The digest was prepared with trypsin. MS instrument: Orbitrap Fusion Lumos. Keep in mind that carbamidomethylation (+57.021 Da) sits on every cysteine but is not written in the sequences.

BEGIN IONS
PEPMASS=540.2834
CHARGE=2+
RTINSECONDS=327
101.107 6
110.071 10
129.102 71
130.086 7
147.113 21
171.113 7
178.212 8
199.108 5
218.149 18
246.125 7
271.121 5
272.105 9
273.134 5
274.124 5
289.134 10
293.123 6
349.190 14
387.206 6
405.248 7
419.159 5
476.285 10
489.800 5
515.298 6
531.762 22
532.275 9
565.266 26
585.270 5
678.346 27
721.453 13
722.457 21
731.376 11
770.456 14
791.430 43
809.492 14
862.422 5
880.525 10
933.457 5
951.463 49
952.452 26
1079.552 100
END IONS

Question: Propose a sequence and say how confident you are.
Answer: KCLISEMAK 99%

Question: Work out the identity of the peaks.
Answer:
mz,ion
1079.552,parent+
129.102,y1-H2O+
951.463,y8+
791.430,y7+
678.346,y6+
565.266,y5+
531.762,parent-NH3++
147.113,y1+
218.149,y2+
349.190,y3+
731.376,b6+
289.134,b2+
272.105,b2-NH3+
130.086,y1-NH3+
246.125,int(CL-CO)
101.107,a1+
387.206,int(CLI)
515.298,b4+
862.422,b7+
274.124,int(CL)
419.159,int(SEMA)
933.457,b8+
271.121,b2-H2O+

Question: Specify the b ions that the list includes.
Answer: b2, b4, b6, b7 and b8.

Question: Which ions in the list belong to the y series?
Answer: y1, y2, y3, y5, y6, y7 and y8.